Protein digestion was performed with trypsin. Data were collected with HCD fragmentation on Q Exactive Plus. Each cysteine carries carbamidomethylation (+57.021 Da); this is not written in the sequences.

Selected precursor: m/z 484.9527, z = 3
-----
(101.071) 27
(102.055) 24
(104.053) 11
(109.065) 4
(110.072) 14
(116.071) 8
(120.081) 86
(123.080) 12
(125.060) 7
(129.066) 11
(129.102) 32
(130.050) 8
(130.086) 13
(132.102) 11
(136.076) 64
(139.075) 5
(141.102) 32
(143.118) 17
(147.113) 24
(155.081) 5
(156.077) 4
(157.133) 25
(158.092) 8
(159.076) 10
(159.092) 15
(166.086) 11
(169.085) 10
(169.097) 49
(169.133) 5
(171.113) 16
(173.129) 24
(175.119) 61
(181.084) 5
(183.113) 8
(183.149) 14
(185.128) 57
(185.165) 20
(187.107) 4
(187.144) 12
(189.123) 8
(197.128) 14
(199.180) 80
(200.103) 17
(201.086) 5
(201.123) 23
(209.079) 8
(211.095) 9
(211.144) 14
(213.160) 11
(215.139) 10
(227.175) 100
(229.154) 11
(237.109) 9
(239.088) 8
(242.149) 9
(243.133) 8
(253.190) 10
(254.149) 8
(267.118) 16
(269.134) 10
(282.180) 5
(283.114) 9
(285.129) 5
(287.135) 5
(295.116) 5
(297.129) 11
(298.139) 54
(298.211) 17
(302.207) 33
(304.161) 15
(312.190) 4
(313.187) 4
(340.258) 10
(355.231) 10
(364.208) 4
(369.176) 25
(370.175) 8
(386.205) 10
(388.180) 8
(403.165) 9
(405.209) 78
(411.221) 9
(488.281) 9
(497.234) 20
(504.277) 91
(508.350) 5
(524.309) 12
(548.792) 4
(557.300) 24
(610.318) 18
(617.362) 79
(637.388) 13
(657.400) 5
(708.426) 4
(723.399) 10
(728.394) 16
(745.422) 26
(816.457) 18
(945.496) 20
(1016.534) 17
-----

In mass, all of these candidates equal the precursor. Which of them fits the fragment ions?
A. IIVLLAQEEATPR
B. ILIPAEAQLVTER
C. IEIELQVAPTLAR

Option B.

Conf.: 99%
Fragment ions:
imm(Q)	101.071
imm(E)	102.055
y1-NH3	158.092
y1	175.119
a2	199.180
b2	227.175
internal IPA	282.180
y2-NH3	287.135
internal PAE	298.139
y2	304.161
internal AQL	313.187
b3	340.258
y6-H2O^2+	364.208
internal PAEA	369.176
y3-NH3	388.180
y3	405.209
internal IPAE	411.221
internal PAEAQ	497.234
y4	504.277
b5	508.350
y10-NH3^2+	548.792
y10^2+	557.300
internal PAEAQL	610.318
y5	617.362
b6	637.388
b7	708.426
y6-NH3	728.394
y6	745.422
y7	816.457
y8	945.496
y9	1016.534